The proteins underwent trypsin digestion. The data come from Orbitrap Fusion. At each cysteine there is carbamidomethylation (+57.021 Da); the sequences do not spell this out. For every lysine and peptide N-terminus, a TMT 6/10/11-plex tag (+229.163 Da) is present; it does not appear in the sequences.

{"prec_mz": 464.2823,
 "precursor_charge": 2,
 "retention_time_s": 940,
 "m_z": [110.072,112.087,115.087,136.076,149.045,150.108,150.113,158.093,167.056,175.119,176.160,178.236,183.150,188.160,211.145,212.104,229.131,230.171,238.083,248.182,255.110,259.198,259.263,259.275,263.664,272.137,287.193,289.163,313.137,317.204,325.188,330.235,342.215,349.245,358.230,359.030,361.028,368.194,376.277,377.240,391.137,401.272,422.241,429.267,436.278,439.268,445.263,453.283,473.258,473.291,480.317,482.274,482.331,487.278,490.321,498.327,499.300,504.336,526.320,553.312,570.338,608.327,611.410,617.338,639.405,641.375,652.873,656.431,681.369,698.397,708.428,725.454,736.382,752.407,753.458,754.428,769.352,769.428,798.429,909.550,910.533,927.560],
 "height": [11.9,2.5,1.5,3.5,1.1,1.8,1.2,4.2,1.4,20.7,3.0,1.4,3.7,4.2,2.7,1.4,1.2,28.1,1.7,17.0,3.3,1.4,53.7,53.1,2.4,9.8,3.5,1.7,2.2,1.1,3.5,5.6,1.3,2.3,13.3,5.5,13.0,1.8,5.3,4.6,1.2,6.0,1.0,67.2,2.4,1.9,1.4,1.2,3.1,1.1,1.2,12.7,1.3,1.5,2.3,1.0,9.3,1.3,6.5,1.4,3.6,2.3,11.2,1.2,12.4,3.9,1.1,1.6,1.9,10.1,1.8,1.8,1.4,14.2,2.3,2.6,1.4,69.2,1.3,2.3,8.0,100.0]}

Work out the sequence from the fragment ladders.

At charge 2+, a precursor m/z of 464.2823 gives a neutral mass of 926.550 Da.

y series read C-terminus first; origin at water plus a proton (19.018):
y1 175.119: +156.101 = R
y2 289.163: +114.044 = N
y4 499.300: +210.137 = a gap consistent with L/I + P
y5 570.338: +71.038 = A
y6 641.375: +71.037 = A
Intact peptide (MH+) less the final y ion: 286.18 = G with the terminal +229.16

b-ion series, N-terminus onward, starting at 1.007 (a proton):
b1 287.193: +286.186 = G with the terminal +229.16
b2 358.230: +71.037 = A
b3 429.267: +71.037 = A
b4 526.320: +97.053 = P
b5 639.405: +113.085 = L/I
From the final b ion to the whole peptide (MH+ minus water): 270.14 = a gap consistent with N + R

We match the spectrum to GAAPINR, calculated mass 926.550 Da. Telling L from I takes more than these masses.

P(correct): 99%
Peak assignments: y1 at 175.119 | y2 at 289.163 | y4 at 499.300 | y5 at 570.338 | y6 at 641.375 | b1 at 287.193 | b2 at 358.230 | b3 at 429.267 | b4 at 526.320 | b5 at 639.405 | y1-NH3 at 158.093 | y2-NH3 at 272.137 | y4-NH3 at 482.274 | y5-NH3 at 553.312 | a1 at 259.198 | a2 at 330.235 | a3 at 401.272 | a4 at 498.327 | a5 at 611.410 | precursor at 927.560 | int(PIN) at 325.188 | R-NH3 immonium at 112.087 | tag ion at 230.171